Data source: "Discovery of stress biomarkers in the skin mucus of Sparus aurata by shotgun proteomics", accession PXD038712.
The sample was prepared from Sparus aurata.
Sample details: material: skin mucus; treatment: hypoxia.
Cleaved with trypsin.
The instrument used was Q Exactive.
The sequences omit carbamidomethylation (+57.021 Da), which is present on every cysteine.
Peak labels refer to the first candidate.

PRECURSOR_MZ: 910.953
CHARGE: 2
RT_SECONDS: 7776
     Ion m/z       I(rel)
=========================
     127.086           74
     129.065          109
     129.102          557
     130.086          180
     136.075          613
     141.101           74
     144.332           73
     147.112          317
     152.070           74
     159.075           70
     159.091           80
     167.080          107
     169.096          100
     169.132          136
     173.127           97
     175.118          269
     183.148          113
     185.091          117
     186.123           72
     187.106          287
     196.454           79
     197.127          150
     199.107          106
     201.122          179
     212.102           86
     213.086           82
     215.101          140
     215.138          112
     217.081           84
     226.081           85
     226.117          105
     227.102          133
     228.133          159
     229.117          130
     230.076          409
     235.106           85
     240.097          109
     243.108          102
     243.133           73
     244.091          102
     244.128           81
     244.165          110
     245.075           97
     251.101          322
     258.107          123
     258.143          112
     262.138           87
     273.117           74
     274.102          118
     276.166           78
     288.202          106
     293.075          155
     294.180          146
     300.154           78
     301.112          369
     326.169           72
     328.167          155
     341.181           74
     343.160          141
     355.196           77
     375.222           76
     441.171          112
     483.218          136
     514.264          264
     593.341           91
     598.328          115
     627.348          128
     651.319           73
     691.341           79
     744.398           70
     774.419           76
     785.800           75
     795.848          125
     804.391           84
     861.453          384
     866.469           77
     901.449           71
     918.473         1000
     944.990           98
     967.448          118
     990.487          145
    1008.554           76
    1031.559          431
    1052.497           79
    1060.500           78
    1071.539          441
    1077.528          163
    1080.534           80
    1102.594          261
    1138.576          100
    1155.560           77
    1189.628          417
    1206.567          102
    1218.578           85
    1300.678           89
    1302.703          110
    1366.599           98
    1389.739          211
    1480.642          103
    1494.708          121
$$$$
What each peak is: 918.473 (y8), 1031.559 (y9), 1189.628 (y11), 230.076 (b2), 861.453 (y7), 301.112 (b3), 175.118 (y1), 1102.594 (y10), 1389.739 (y13), 1302.703 (y12), 276.166 (y2), 273.117 (a3), 651.319 (y5), 901.449 (y8-NH3)
Best match: DNAMSLSAIGPINNFTR (confidence 99%)
Chemical formula: C77H125N23O26S | Monoisotopic mass: 1819.8887 Da | Share of listed intensity explained: 27% | Bonds covered: 12 of 16 | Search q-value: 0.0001 | Protein's organism: Sparus aurata | Measured neutral mass: 1819.891 Da
Another precursor seems to contribute: DVQNCESNTFLGYFK, charge 2, m/z 911.41; its peaks: 147.112 (y1), 215.101 (b2), 294.180 (y2), 343.160 (b3), 514.264 (y4), 627.348 (y5), 774.419 (y6)